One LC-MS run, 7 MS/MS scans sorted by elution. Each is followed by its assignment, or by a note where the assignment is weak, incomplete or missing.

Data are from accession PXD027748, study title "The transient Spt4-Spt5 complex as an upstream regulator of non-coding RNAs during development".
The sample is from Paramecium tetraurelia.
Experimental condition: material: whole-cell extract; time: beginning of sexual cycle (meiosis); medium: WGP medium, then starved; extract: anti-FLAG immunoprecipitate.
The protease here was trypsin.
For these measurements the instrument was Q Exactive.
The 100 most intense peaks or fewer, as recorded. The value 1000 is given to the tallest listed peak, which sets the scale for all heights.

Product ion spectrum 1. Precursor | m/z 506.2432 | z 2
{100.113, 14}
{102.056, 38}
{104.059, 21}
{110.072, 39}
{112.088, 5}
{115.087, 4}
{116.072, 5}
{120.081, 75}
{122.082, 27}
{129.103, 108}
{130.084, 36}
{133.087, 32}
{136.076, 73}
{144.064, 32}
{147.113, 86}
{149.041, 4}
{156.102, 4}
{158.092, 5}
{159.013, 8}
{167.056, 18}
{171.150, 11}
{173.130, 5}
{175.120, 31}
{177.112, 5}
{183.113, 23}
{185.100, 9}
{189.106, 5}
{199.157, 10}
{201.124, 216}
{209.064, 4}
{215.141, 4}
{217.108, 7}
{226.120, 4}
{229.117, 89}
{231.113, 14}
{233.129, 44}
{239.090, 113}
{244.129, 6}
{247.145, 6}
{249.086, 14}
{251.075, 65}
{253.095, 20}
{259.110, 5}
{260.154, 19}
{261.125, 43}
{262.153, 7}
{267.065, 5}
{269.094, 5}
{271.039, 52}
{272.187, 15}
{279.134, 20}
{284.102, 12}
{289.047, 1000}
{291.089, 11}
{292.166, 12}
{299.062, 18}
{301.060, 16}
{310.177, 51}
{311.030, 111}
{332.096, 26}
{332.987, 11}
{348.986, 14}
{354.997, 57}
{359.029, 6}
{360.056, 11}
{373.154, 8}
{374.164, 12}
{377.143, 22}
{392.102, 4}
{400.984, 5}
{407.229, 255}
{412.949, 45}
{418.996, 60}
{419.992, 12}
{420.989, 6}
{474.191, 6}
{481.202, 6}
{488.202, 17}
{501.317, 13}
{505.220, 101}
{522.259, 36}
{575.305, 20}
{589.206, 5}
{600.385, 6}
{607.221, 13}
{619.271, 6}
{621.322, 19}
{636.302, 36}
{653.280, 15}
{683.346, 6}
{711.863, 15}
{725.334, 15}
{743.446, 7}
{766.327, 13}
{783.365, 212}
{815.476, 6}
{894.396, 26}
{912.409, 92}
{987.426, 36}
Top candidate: VEFNDPYK
P(correct): 0.99
Formula: C47H66N10O15
Assigned peaks: 407.229 is y3, 201.124 is a2, 783.365 is y6, 129.103 is y1-H2O, 912.409 is y7, 229.117 is b2, 147.113 is y1, 120.081 is F immonium, 136.076 is Y immonium, 310.177 is y2, 102.056 is E immonium, 130.084 is y1-NH3, 636.302 is y5, 522.259 is y4, 894.396 is y7-H2O, 766.327 is y6-NH3, 292.166 is y2-H2O, 619.271 is y5-NH3

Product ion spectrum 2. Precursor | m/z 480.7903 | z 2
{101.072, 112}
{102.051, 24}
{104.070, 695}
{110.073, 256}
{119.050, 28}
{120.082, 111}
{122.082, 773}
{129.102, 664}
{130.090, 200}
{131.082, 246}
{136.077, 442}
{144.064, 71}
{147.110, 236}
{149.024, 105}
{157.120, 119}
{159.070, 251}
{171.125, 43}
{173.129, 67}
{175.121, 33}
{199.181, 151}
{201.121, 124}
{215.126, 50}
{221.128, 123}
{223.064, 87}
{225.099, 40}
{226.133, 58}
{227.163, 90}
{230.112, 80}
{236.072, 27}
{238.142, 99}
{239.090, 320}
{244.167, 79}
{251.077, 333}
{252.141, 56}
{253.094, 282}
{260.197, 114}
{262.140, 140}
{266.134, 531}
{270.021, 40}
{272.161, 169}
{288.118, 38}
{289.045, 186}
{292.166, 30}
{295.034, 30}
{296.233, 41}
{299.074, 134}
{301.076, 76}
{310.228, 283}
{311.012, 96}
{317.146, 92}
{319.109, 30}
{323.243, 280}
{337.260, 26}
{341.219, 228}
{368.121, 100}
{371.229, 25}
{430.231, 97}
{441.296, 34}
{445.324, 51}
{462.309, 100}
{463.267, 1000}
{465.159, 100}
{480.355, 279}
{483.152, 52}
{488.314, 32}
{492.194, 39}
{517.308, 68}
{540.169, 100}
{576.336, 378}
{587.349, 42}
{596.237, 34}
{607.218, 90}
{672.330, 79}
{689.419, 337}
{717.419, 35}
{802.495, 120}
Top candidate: SALLSTQLK
P(correct): 0.90
Formula: C42H77N11O14
Assigned peaks: 129.102 is y1-H2O, 576.336 is y5, 689.419 is y6, 131.082 is a2, 272.161 is b3, 260.197 is y2, 101.072 is Q immonium, 244.167 is a3, 371.229 is y3-NH3

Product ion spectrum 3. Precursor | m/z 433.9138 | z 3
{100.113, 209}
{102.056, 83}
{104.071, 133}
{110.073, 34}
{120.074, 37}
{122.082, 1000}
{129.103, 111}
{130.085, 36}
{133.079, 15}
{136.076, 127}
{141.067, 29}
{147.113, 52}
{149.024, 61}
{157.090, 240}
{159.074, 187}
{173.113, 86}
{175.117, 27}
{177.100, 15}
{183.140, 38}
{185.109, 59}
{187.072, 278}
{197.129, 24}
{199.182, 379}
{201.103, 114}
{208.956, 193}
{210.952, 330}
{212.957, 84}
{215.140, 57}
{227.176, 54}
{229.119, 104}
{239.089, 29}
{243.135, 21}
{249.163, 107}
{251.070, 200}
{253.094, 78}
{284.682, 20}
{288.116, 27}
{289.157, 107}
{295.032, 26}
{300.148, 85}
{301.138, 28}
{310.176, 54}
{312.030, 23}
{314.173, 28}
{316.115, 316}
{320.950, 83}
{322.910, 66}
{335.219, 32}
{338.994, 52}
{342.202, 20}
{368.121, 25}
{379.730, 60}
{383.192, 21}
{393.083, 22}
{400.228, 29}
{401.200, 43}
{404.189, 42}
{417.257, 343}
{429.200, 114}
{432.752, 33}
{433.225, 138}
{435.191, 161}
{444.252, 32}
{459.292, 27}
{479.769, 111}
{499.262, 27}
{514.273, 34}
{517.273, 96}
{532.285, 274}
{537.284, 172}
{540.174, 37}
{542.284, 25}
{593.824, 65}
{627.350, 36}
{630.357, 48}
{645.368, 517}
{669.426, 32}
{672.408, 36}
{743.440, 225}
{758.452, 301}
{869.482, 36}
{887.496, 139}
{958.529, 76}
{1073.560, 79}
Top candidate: IIDAEILDNRK
P(correct): 0.99
Formula: C56H98N16O19
Assigned peaks: 645.368 is y5, 199.182 is a2, 417.257 is y3, 316.115 is internal DAE, 758.452 is y6, 532.285 is y4, 537.284 is y9++, 887.496 is y7, 429.200 is internal IDAE, 479.769 is y8++, 129.103 is y1-H2O, 102.056 is E immonium, 1073.560 is y9, 958.529 is y8, 593.824 is y10++, 379.730 is y6++, 227.176 is b2, 147.113 is y1, 130.085 is y1-NH3, 869.482 is y7-H2O, 514.273 is y4-H2O, 444.252 is y7++, 400.228 is y3-NH3, 314.173 is internal AEI, 499.262 is internal LDNR, 542.284 is b5, 342.202 is b3

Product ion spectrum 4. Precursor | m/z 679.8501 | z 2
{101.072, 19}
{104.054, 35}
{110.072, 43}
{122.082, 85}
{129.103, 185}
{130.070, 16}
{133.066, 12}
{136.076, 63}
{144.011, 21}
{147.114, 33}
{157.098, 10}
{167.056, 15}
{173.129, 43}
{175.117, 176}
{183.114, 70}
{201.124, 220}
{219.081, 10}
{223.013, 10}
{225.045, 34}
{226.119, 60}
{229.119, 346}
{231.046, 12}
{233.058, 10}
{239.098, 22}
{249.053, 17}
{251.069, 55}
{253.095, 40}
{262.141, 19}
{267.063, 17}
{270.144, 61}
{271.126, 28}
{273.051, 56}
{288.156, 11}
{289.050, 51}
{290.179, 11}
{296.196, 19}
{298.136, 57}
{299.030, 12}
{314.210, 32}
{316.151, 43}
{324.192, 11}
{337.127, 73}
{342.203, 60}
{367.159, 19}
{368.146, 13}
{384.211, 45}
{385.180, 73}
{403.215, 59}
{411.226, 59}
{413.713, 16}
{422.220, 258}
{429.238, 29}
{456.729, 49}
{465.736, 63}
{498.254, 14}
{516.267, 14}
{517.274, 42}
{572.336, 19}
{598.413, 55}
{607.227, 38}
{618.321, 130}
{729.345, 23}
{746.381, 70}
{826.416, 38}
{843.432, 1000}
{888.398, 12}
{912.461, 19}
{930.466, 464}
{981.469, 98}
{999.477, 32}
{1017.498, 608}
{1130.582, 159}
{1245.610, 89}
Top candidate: LDLSSPQTNLDR
P(correct): 0.99
Formula: C56H95N17O22
Assigned peaks: 843.432 is y7, 1017.498 is y9, 930.466 is y8, 229.119 is b2, 422.220 is y7++, 201.124 is a2, 175.117 is y1, 1130.582 is y10, 618.321 is y5, 1245.610 is y11, 746.381 is y6, 465.736 is y8++, 270.144 is internal LSS-H2O, 342.203 is b3, 226.119 is internal PQ, 411.226 is b4-H2O, 456.729 is y8-H2O++, 316.151 is internal DLS, 517.274 is y4, 314.210 is a3, 429.238 is b4, 912.461 is y8-H2O, 101.072 is Q immonium, 516.267 is b5, 498.254 is b5-H2O, 324.192 is b3-H2O, 288.156 is internal LSS

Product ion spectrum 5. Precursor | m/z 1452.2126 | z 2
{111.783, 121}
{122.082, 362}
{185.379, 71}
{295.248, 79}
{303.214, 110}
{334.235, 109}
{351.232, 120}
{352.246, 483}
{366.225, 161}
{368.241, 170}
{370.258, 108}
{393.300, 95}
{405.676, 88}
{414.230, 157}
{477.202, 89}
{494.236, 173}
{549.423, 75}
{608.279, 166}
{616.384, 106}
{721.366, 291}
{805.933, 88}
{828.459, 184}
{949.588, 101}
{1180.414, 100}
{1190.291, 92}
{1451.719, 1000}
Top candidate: NIEHNITITDEELQMFFPDVVDRK
P(correct): 0.90
Formula: C128H199N33O42S
From protein: KOW domain-containing protein (GSPATT00023145001, A0E3V5)
Assigned peaks: 721.366 is b6, 828.459 is y7, 494.236 is b4, 608.279 is b5, 303.214 is y2, 616.384 is y5

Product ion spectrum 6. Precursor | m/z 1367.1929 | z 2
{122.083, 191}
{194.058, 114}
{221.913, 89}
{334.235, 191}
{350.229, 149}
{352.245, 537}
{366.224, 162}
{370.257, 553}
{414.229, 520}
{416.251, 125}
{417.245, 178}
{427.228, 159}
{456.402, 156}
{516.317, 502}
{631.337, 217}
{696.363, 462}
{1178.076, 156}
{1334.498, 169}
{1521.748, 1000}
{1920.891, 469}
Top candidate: AGLGQSTVVGIGGDPFNGTNFIDVLER
P(correct): 0.60
Close rivals: none of these 0.40
Assigned peaks: 1521.748 is y13, 516.317 is y4, 696.363 is b8-H2O, 631.337 is y5, 417.245 is y3, 427.228 is b5

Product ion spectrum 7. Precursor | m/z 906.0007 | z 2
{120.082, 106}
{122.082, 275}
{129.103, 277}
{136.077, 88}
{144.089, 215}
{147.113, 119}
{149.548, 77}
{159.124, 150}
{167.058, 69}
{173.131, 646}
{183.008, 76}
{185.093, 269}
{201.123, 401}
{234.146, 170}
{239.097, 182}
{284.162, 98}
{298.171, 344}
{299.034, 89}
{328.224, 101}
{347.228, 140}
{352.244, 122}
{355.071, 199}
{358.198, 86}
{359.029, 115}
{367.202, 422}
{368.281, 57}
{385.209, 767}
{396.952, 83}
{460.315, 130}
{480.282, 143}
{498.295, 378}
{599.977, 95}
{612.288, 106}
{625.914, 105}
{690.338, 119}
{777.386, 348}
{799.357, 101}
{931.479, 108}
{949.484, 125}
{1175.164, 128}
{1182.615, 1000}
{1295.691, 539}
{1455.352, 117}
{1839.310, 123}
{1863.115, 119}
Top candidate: SITTLLGFFNQEILSK
P(correct): 0.90
Formula: C84H135N19O25
From protein: Small ribosomal subunit protein eS1 (GSPATT00035275001, A0C5S9)
Assigned peaks: 1182.615 is y10, 385.209 is b4-H2O, 173.131 is a2, 1295.691 is y11, 201.123 is b2, 498.295 is b5-H2O, 129.103 is y1-H2O, 234.146 is y2, 347.228 is y3, 460.315 is y4, 147.113 is y1, 120.082 is F immonium, 328.224 is internal TLL, 284.162 is b3-H2O